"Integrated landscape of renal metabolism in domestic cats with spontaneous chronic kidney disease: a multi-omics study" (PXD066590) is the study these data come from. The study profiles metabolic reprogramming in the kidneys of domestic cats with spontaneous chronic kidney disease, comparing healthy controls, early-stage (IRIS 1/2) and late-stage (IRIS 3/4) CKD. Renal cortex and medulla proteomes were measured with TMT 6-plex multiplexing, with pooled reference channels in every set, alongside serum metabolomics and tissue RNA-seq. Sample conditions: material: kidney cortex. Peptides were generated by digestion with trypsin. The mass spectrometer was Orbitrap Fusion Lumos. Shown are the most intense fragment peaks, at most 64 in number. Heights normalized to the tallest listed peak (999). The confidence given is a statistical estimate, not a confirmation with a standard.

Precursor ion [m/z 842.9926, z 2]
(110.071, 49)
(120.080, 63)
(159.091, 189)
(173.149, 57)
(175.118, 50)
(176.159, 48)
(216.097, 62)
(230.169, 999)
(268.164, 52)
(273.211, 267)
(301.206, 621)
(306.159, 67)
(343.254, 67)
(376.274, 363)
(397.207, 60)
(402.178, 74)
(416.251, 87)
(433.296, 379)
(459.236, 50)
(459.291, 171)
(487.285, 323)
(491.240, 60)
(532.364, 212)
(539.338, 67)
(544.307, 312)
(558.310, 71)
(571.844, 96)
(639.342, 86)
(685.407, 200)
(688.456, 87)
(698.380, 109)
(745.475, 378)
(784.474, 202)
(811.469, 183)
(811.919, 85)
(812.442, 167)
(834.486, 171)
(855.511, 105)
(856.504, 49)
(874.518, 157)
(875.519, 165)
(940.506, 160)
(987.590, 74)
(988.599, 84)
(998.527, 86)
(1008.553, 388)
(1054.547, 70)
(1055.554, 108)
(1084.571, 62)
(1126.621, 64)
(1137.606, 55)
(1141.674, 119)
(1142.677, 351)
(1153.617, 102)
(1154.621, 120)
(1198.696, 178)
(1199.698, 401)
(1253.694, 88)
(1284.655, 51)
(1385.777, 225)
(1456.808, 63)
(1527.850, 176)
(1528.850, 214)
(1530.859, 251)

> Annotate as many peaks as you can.
376.274 (y1) | 433.296 (y2) | 532.364 (y3) | 688.456 (y5) | 745.475 (y6) | 874.518 (y7) | 1141.674 (y10) | 1198.696 (y11) | 301.206 (b1) | 487.285 (b2) | 544.307 (b3) | 698.380 (b5) | 811.469 (b6) | 940.506 (b7) | 1054.547 (b9) | 1153.617 (b10) | 856.504 (y7-H2O) | 273.211 (a1) | 459.291 (a2) | 268.164 (int PGL) | 397.207 (int PGLE) | 159.091 (imm W) | 230.169 (tag ion) | 875.519 (y7 13C) | 1154.621 (b10 13C)

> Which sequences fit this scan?
[TMT6plex]-AWGPGLEGGVVGK[TMT6plex] (0.99)

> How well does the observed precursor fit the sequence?
By calculation the m/z is 842.9930, which means an error of -0.4 ppm.

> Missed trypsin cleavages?
None present.